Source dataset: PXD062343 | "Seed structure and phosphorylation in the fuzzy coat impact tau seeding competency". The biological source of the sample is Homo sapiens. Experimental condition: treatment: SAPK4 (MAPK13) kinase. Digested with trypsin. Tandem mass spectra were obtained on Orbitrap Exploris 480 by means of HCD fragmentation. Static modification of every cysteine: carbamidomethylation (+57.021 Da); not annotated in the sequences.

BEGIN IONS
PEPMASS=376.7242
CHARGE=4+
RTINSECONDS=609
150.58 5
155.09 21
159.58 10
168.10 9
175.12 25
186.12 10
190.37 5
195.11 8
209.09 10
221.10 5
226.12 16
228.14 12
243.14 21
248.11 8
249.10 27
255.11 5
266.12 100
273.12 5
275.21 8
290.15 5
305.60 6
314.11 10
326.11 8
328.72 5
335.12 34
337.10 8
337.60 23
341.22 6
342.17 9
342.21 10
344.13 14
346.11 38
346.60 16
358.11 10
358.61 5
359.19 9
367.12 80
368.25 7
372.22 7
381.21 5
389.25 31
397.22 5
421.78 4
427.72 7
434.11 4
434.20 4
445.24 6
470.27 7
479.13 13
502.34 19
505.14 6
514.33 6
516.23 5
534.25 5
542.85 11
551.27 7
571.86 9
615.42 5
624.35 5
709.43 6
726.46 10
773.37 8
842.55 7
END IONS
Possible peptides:
1. HQPGGGKVQIINKK | 99%
Molecular formula: C66H114N22O18; Theoretical neutral mass: 1502.8681 Da; Precursor error: -0.3 ppm; Intensity explained: 37%; Bond coverage: 10 of 13; Protein: Microtubule-associated protein tau (MAPT, P10636); Location: 585-598; Order taken from the database: H1-Q2, P3-G4
Marked peaks: 243.14: internal GGK | 248.11: b2-H2O+ | 249.10: b2-NH3+ | 266.12: b2+ | 275.21: y2+ | 341.22: internal VQI | 342.21: internal GGKV | 372.22: precursor-H2O++++ | 381.21: b8++ | 389.25: y3+ | 397.22: internal PGGGK | 421.78: y7++ | 445.24: b9++ | 502.34: y4+ | 514.33: y9++ | 516.23: b6-H2O+ | 534.25: b6+ | 542.85: y10++ | 615.42: y5+ | 726.46: y6-NH3+ | 842.55: y7+